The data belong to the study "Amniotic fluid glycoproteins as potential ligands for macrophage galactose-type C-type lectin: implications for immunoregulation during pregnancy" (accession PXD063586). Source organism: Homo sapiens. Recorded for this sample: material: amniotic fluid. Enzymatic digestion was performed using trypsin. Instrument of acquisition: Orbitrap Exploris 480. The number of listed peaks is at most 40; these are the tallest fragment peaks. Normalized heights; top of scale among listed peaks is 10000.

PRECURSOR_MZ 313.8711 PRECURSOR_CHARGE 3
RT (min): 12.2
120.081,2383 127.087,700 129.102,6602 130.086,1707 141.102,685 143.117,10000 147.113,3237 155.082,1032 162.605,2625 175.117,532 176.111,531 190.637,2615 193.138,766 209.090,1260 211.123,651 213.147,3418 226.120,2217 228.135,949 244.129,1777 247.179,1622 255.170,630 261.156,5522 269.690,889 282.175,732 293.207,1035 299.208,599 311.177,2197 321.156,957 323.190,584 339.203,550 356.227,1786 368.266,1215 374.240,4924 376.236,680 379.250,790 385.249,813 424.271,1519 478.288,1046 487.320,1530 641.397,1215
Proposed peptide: (+57.02)-LKGPLLNK
ID confidence: 80%
Other candidates: LK(+57.02)GPLLNK (confidence 10%)
The fragments leave the site open.
Source protein: Complement C3 (C3, P01024)
Protein positions: 1202-1209
Precursor neutral mass: 938.591 Da
Marked peaks for the first candidate: y1 (147.113), y2 (261.156), y3 (374.240), y4 (487.320), y6 (641.397), y7^2 (385.249), b2 (299.208), b3 (356.227), y1-H2O (129.102), y1-NH3 (130.086), y2-NH3 (244.129), b2-H2O^2 (141.102), b3-NH3 (339.203), a1 (143.117), internal-GP-CO (127.087), internal-GP (155.082), internal-LN (228.135)